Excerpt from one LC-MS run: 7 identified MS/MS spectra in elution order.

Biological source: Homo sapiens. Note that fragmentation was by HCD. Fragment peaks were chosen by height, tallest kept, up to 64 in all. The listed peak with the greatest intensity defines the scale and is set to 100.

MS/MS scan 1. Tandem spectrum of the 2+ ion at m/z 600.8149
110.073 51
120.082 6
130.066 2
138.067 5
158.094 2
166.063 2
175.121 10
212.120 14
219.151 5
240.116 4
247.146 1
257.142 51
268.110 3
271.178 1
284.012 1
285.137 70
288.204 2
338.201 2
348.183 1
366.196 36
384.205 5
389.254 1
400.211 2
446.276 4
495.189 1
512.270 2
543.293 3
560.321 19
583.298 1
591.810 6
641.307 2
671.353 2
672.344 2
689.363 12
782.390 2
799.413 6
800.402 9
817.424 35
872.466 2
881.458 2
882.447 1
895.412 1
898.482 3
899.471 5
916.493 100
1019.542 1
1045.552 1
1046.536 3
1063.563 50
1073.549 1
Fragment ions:
175.121 y(1)+ +R
288.204 y(2)+ +L
389.254 y(3)+ +T
446.276 y(4)+ +G
560.321 y(5)+ +N
689.363 y(6)+ +E
817.424 y(7)+ +Q
916.493 y(8)+ +V
1063.563 y(9)+ +F
285.137 b(2)+ +HF
384.205 b(3)+ +V
512.270 b(4)+ +Q
641.307 b(5)+ +E
158.094 y(1)-NH3+
271.178 y(2)-NH3+
543.293 y(5)-NH3+
671.353 y(6)-H2O+
672.344 y(6)-NH3+
799.413 y(7)-H2O+
800.402 y(7)-NH3+
400.211 y(7)-H2O++
898.482 y(8)-H2O+
899.471 y(8)-NH3+
1045.552 y(9)-H2O+
1046.536 y(9)-NH3+
366.196 b(3)-H2O+
895.412 b(8)-H2O+
257.142 a(2)+
591.810 parent-H2O++
219.151 internal FV-CO
247.146 internal FV
110.073 immonium H
120.082 immonium F
Assignment: HFVQENGTLR
Estimated confidence: 99%
Competing matches: n/a

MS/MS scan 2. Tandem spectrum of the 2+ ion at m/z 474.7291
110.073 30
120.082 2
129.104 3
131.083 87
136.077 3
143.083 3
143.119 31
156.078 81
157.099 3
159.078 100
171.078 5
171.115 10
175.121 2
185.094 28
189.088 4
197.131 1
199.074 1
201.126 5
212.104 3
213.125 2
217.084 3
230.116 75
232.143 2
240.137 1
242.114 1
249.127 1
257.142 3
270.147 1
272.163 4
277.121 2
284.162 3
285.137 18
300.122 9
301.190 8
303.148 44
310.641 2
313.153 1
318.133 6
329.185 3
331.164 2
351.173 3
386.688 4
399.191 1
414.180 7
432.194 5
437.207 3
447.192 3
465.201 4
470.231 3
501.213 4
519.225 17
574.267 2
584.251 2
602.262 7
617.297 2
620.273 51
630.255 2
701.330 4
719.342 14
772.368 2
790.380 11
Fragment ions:
156.078 y(1)+ +H
303.148 y(2)+ +F
432.194 y(3)+ +E
519.225 y(4)+ +S
620.273 y(5)+ +T
310.641 y(5)++
719.342 y(6)+ +V
790.380 y(7)+ +A
159.078 b(2)+ +SA
230.116 b(3)+ +A
329.185 b(4)+ +V
285.137 y(2)-H2O+
414.180 y(3)-H2O+
501.213 y(4)-H2O+
602.262 y(5)-H2O+
701.330 y(6)-H2O+
351.173 y(6)-H2O++
772.368 y(7)-H2O+
386.688 y(7)-H2O++
212.104 b(3)-H2O+
131.083 a(2)+
301.190 a(4)+
143.083 internal AA
143.119 internal AV-CO
171.078 internal TS-H2O
171.115 internal AV
189.088 internal TS
199.074 internal SE-H2O
201.126 internal VT
217.084 internal SE
249.127 internal EF-CO
272.163 internal AVT
277.121 internal EF
300.122 internal TSE-H2O
318.133 internal TSE
465.201 internal TSEF
110.073 immonium H
120.082 immonium F
Assignment: SAAVTSEFH
Estimated confidence: 99%
Competing matches: n/a

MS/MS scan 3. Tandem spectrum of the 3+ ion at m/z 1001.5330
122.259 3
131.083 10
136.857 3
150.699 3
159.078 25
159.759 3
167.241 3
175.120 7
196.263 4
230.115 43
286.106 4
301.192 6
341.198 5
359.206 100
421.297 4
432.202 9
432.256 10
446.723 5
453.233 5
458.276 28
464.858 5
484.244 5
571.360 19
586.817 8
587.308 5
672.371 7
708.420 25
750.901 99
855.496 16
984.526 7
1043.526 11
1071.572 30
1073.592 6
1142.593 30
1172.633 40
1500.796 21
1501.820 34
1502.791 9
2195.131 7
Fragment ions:
175.120 y(1)+ +R
359.206 y(3)+ +PS
458.276 y(4)+ +V
571.360 y(5)+ +L
708.420 y(6)+ +H
855.496 y(7)+ +F
984.526 y(8)+ +E
1071.572 y(9)+ +S
586.817 y(10)++ +T
1500.796 y(14)+
750.901 y(14)++
1502.791 b(13)+
341.198 y(3)-H2O+
301.192 a(3)+
131.083 internal GT-CO
159.078 internal GT
230.115 internal SAA
Assignment: [Acetyl]-KGTTSSRSFKHSRSAAVTSEFHLVPSR
Estimated confidence: 90%
Competing matches: n/a

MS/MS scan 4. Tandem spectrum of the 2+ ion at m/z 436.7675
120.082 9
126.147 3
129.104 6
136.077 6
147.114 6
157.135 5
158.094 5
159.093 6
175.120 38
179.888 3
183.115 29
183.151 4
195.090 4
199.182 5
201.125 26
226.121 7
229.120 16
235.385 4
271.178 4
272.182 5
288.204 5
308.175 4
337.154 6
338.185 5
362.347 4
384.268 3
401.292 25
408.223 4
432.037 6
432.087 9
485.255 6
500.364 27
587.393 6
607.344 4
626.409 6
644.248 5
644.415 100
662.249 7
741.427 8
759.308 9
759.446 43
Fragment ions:
175.120 y(1)+ +R
288.204 y(2)+ +L
401.292 y(3)+ +L
500.364 y(4)+ +V
587.393 y(5)+ +S
644.415 y(6)+ +G
759.446 y(7)+ +D
229.120 b(2)+ +LD
158.094 y(1)-NH3+
271.178 y(2)-NH3+
384.268 y(3)-NH3+
626.409 y(6)-H2O+
741.427 y(7)-H2O+
201.125 a(2)+
Assignment: LDGSVLLR
Estimated confidence: 98%
Competing matches: n/a

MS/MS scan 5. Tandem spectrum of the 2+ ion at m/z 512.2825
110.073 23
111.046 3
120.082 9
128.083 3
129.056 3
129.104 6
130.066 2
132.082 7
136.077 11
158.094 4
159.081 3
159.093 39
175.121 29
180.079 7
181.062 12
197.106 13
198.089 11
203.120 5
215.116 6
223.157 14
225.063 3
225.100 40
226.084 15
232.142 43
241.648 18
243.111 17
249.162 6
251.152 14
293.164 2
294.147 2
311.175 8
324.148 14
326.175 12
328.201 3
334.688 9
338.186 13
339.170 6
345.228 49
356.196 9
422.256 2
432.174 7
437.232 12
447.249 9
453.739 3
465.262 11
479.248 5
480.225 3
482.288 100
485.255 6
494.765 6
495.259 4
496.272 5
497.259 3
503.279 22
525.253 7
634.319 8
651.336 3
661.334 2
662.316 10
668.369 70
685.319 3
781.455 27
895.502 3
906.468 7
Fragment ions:
175.121 y(1)+ +R
232.142 y(2)+ +G
345.228 y(3)+ +I
482.288 y(4)+ +H
241.648 y(4)++
668.369 y(5)+ +W
334.688 y(5)++
781.455 y(6)+ +L
895.502 y(7)+ +N
243.111 b(2)+ +QN
356.196 b(3)+ +L
158.094 y(1)-NH3+
465.262 y(4)-NH3+
651.336 y(5)-NH3+
326.175 y(5)-NH3++
225.100 b(2)-H2O+
226.084 b(2)-NH3+
338.186 b(3)-H2O+
339.170 b(3)-NH3+
525.253 b(4)-NH3+
662.316 b(5)-NH3+
215.116 a(2)+
328.201 a(3)+
503.279 parent-H2O++
223.157 internal HI-CO
251.152 internal HI
324.148 internal WH
437.232 internal LWH
110.073 immonium H
159.093 immonium W
Assignment: QNLWHIGR
Estimated confidence: 99%
Competing matches: n/a

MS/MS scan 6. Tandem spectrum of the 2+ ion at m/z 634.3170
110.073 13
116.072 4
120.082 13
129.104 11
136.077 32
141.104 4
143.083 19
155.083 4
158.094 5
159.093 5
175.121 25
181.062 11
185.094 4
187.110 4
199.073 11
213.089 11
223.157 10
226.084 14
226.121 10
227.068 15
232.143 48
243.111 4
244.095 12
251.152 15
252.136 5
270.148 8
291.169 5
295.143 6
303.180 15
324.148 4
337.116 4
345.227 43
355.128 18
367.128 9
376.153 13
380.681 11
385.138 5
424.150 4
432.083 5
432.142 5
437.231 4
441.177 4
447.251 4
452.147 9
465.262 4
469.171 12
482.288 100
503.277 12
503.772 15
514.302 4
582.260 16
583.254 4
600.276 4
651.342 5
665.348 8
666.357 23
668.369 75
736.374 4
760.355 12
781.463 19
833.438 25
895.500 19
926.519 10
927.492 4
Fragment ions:
175.121 y(1)+ +R
232.143 y(2)+ +G
345.227 y(3)+ +I
482.288 y(4)+ +H
668.369 y(5)+ +W
895.500 y(7)+ +NL
158.094 y(1)-NH3+
465.262 y(4)-NH3+
651.342 y(5)-NH3+
503.772 y(8)-NH3++
227.068 b(2)-H2O+
355.128 b(3)-H2O+
469.171 b(4)-H2O+
582.260 b(5)-H2O+
223.157 internal HI-CO
243.111 internal QN
244.095 internal DQ
251.152 internal HI
324.148 internal WH
437.231 internal LWH
110.073 immonium H
159.093 immonium W
Assignment: EDQNLWHIGR
Estimated confidence: 99%
Competing matches: n/a

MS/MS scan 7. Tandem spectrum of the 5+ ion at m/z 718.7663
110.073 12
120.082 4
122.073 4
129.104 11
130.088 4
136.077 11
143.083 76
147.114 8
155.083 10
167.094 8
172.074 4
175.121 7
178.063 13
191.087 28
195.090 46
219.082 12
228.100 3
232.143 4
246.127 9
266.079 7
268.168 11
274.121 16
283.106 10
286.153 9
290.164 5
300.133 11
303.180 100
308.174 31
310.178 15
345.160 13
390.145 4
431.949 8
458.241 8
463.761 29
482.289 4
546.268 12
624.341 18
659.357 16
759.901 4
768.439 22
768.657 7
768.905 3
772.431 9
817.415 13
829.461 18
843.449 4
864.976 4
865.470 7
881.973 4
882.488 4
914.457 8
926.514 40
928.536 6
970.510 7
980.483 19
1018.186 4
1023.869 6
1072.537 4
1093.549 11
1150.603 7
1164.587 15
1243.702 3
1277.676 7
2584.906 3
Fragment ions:
175.121 y(1)+ +R
303.180 y(2)+ +Q
546.268 y(4)+ +QD
659.357 y(5)+ +L
772.431 y(6)+ +L
829.461 y(7)+ +G
926.514 y(8)+ +P
463.761 y(8)++
1150.603 y(10)+ +SH
286.153 y(2)-NH3+
268.168 internal PGL
300.133 internal NGQ
390.145 internal SMNG
624.341 internal PGLLQD
110.073 immonium H
120.082 immonium F
Assignment: VTSEFHLVPSRSMNGQPLTC[Carbamidomethyl]VVSHPGLLQDQR
Estimated confidence: 90%
Competing matches: n/a